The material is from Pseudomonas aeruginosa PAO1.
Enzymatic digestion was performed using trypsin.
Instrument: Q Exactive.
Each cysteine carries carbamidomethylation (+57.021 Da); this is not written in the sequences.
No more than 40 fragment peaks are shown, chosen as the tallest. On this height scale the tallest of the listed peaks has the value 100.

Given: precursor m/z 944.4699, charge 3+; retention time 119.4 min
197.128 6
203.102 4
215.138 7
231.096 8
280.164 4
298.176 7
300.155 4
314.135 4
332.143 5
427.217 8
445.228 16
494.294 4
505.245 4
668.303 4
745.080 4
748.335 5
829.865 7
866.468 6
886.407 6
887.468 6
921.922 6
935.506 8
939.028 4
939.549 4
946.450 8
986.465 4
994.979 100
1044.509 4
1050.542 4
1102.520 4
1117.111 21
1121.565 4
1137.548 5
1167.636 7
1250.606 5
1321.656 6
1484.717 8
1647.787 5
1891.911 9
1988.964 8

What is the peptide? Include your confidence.
ITTEIADVPPFYYAEAYHQQYLAK
Confidence: secure

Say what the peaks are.
b2-H2O = 197.13 | int(TT) = 203.10 | b2 = 215.14 | int(TE) = 231.10 | b3-H2O = 298.18 | int(IAD) = 300.16 | int(TTE-H2O) = 314.14 | int(TTE) = 332.14 | b4-H2O = 427.22 | b4 = 445.23 | y4 = 494.29 | int(PPFY) = 505.25 | int(PPFYY) = 668.30 | y7 = 887.47 | y15++ = 946.45 | y16-NH3++ = 986.47 | y16++ = 994.98 | y17++ = 1044.51 | y8 = 1050.54 | y9 = 1121.57 | y19++ = 1137.55 | y10 = 1250.61 | y11 = 1321.66 | y12 = 1484.72 | y13 = 1647.79 | y15 = 1891.91 | y16 = 1988.96

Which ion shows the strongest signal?
The signal at m/z 994.979 corresponds to y16++, namely the last 16 residues (PPFYYAEAYHQQYLAK), charge 2+.

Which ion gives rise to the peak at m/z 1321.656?
That peak, m/z 1321.656, is y11: the last 11 residues (AEAYHQQYLAK), charge 1+.

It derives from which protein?
Peptide methionine sulfoxide reductase MsrA (msrA, Q9HUF1), residues 175 to 198.

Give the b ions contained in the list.
b2 and b4.